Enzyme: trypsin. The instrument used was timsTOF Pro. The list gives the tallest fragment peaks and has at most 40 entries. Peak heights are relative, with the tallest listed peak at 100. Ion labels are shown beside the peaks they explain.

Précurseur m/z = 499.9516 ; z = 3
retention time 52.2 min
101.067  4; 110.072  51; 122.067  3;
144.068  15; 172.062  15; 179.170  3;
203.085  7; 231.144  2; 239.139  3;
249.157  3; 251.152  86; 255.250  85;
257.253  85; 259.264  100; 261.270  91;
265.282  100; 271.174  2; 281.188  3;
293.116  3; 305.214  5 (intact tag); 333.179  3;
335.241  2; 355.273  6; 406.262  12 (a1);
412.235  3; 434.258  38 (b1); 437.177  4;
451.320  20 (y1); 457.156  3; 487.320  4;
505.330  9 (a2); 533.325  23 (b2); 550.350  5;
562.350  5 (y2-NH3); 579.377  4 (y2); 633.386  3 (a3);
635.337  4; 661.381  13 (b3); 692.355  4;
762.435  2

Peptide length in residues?
Length: 7 residues.

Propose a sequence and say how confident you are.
{"(tmtpro)-EVQEEQK(tmtpro)": "probable, 95%"}